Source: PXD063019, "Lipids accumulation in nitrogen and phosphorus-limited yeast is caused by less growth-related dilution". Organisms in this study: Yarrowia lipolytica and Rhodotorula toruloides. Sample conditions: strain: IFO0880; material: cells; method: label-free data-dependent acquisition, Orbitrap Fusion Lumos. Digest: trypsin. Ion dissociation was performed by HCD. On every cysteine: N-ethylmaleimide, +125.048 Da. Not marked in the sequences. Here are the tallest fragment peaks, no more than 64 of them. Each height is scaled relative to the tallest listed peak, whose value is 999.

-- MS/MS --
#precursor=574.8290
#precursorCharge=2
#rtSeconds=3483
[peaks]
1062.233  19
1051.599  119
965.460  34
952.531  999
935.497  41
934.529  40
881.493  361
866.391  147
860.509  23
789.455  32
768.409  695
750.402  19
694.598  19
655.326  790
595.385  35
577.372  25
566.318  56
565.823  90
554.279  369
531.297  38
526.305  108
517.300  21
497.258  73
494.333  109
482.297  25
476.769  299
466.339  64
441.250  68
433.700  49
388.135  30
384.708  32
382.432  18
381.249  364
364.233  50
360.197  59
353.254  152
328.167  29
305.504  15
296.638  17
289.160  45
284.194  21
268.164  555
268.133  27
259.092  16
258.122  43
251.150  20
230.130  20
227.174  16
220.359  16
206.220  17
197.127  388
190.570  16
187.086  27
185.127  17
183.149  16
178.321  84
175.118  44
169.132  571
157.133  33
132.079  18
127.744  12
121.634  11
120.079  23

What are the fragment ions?
175.118 y1, 289.160 y2, 360.197 y3, 497.258 y4, 554.279 y5, 655.326 y6, 328.167 y6^2, 768.409 y7, 384.708 y7^2, 881.493 y8, 441.250 y8^2, 952.531 y9, 476.769 y9^2, 1051.599 y10, 526.305 y10^2, 197.127 b2, 268.164 b3, 381.249 b4, 494.333 b5, 595.385 b6, 789.455 b8, 750.402 y7-H2O, 934.529 y9-H2O, 935.497 y9-NH3, 517.300 y10-H2O^2, 577.372 b6-H2O, 169.132 a2, 353.254 a4, 466.339 a5, 565.823 prec-H2O^2, 566.318 prec-NH3^2, 157.133 AL-CO internal, 185.127 AL internal, 227.174 LL internal, 284.194 VAL internal

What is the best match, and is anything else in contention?
PVALLTGHANR
Estimated confidence: confident, 99%

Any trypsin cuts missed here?
Zero missed sites.

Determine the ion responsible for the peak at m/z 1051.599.
The peak at m/z 1051.599 comes from y10, that is, the last 10 residues (VALLTGHANR), charge 1+.

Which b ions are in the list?
b2, b3, b4, b5, b6 and b8.

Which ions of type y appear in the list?
y1, y2, y3, y4, y5, y6, y7, y8, y9 and y10.